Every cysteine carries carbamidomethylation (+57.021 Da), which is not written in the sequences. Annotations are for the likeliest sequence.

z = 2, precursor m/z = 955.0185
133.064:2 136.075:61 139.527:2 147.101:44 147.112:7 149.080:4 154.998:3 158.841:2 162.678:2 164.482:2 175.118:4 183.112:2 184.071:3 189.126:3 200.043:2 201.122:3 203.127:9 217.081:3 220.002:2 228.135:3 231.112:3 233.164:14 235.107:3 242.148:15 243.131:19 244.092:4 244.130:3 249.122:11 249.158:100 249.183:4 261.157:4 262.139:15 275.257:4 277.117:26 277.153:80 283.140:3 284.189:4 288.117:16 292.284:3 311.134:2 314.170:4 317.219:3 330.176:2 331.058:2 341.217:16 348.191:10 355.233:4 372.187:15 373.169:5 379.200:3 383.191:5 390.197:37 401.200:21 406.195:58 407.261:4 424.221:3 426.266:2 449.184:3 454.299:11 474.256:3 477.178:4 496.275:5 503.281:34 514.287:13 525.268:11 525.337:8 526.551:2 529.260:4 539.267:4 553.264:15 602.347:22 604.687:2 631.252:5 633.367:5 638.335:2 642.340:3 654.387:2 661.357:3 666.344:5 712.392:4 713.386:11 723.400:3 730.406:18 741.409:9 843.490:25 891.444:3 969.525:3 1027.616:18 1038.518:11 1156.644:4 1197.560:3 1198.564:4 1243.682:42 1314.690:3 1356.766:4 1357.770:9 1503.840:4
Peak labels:
249.158  a(2)
277.153  b(2)
136.075  Y immonium
406.195  b(3)
1243.682  y(11)
390.197  y(3)
503.281  y(4)
277.117  internal EF
843.490  y(7)
602.347  y(5)
401.200  internal ISEA
243.131  internal LE
730.406  y(6)
1027.616  y(9)
341.217  internal IQV
288.117  internal SEA
242.148  internal IQ
553.264  b(4)
372.187  y(3)-H2O
262.139  y(2)
233.164  internal FI-CO
713.386  y(6)-NH3
249.122  internal EF-CO
454.299  internal IIQV
525.268  a(4)
348.191  internal FIS
147.112  y(1)
373.169  y(3)-NH3
666.344  b(5)
1503.840  y(13)
244.092  internal QS[+27.9949]
1356.766  y(12)
314.170  internal EAI
1156.644  y(10)
712.392  y(6)-H2O
261.157  internal FI
355.233  internal IIQ
217.081  internal SE
201.122  internal IS
228.135  internal QV
244.130  y(2)-H2O
426.266  internal AIIQ
183.112  internal IS-H2O
Best candidate: YLEFISEAIIQVLQS[+27.9949]K
Est. probability: 0.90
PTMs: formylation on S15; Formula: C89H141N19O27; Matched intensity: 76%

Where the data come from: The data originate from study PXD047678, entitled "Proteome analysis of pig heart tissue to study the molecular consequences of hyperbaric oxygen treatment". This sample is of Sus scrofa domesticus origin. Recorded for this sample: material: heart tissue (left ventricle); treatment: control (normobaric ventilation); extract: Triton X-100 insoluble pellet (myofilaments). For digestion, trypsin was used. Instrument: Q Exactive, HCD.